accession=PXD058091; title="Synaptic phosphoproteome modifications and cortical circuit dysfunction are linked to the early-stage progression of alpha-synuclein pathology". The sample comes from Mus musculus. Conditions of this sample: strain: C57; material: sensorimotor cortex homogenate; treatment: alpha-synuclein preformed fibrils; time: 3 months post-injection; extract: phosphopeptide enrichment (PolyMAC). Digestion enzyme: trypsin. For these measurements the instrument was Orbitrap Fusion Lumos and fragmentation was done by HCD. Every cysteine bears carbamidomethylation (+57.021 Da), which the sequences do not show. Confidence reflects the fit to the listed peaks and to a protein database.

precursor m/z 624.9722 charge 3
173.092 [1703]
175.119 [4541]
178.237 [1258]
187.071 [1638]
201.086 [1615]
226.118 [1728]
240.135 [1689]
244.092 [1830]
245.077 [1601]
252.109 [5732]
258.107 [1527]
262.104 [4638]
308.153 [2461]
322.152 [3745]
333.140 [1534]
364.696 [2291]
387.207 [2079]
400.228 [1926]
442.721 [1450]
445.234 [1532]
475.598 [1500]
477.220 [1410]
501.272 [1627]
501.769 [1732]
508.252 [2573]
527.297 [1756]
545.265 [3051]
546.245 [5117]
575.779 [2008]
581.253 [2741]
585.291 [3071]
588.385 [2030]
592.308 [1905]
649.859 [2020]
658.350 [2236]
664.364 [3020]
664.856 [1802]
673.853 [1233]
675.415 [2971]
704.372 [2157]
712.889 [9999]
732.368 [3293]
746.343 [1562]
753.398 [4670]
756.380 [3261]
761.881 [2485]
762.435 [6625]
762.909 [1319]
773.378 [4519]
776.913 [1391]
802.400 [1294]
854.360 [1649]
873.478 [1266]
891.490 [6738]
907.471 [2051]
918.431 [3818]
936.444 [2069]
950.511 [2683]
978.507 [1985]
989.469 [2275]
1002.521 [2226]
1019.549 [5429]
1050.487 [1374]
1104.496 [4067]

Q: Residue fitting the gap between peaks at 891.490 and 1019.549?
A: Peak-to-peak difference 128.059; matches glutamine (Q), residue mass 128.059.

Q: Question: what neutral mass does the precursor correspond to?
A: The value is 1871.895 Da, the product of (m/z − 1.00728) and 3.

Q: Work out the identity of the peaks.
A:
y8	891.49
b2	252.11
y9	1019.55
b5-H3PO4	546.25
y1	175.12
b6-H3PO4^2	322.15
b7-H3PO4	756.38
y6	675.42
y9-NH3	1002.52
y5	588.39
y12-H3PO4^2	649.86
prec-H3PO4^3	592.31
y9-NH3^2	501.77
b7	854.36
y9-H2O^2	501.27
b8-H3PO4^2	442.72
b4	477.22
y14-H2O^2	802.40
y8-H2O	873.48

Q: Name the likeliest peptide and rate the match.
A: HNPQS[+79.9663]PLQESSATLKR (99%)
Likely also present: KQNDVFGEADQ (2+, m/z 625.79): y2 262.10, y3 333.14, b6 732.37, b8 918.43, b9 989.47, b10 1104.50